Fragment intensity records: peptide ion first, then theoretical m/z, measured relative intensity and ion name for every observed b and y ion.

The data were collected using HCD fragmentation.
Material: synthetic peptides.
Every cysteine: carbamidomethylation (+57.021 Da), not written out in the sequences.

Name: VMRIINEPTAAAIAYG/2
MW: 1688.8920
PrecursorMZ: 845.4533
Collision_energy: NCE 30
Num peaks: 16
239.103 54 y2
310.140 14 y3
477.265 12 b8++
527.789 16 b9++
563.308 59 b10++
598.826 100 b11++
613.385 10 b5
634.345 58 b12++
727.428 18 b6
856.471 41 b7
1054.571 9 b9
1125.609 11 b10
1196.646 21 b11
1267.683 85 b12
1380.767 16 b13
1451.804 19 b14

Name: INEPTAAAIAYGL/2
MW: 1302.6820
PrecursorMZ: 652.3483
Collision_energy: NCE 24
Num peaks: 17
132.102 42 y1
189.123 66 y2
228.134 17 b2
352.187 100 y3
357.177 27 b3
423.224 51 y4
536.308 43 y5
607.345 38 y6
626.314 18 b6
678.382 6 y7
697.352 40 b7
768.389 67 b8
881.473 53 b9
947.520 12 y10
952.510 72 b10
1115.573 17 b11
1172.595 18 b12

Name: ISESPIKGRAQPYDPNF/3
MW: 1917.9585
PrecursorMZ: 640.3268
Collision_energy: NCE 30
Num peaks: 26
166.086 27 y1
201.123 6 b2
280.129 3 y2
330.166 2 b3
377.182 8 y3
417.198 3 b4
484.780 1 b9++
492.209 1 y4
514.251 2 b5
520.298 1 b10++
584.328 9 b11++
627.335 1 b6
632.854 2 b12++
714.386 7 b13++
752.325 1 y6
755.430 1 b7
771.899 100 b14++
795.407 1 y14++
820.426 4 b15++
859.928 1 y15++
877.447 23 b16++
903.444 1 y16++
968.552 1 b9
1039.589 1 b10
1167.648 4 b11
1542.791 1 b14